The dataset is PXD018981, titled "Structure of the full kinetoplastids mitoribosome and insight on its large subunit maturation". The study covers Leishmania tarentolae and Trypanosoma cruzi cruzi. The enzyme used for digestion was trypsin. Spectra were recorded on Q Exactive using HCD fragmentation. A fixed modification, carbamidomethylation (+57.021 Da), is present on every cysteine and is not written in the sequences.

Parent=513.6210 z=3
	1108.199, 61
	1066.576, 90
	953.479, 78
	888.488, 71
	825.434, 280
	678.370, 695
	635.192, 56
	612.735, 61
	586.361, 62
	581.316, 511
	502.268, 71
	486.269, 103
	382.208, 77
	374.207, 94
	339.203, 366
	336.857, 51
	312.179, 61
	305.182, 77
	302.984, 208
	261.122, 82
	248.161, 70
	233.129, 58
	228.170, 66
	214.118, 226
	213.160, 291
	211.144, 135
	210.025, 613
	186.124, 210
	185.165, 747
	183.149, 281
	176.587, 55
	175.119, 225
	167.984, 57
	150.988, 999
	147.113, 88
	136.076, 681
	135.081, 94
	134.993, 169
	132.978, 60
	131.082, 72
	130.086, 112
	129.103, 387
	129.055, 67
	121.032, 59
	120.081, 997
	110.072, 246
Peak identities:
- imm. H, 110.072
- imm. F, 120.081
- imm. Y, 136.076
- y1, 175.119
- internal-PL-CO, 183.149
- a2, 185.165
- internal-PL, 211.144
- b2, 213.160
- internal-YP-CO, 233.129
- internal-YP, 261.122
- y2, 312.179
- internal-PLQ, 339.203
- internal-YPL, 374.207
- internal-PLQF, 486.269
- internal-YPLQ, 502.268
- y5, 581.316
- b5, 586.361
- y6, 678.370
- y7, 825.434
- y9, 1066.576
Top hit: LVYPLQFPPATHR - 0.99
Mass error: +0.4 ppm | Matched intensity: 59% | Cleavages seen: 8 of 12 | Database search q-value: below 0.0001 | Order not shown by the fragments: L1-V2, Y3-P4, P9-T11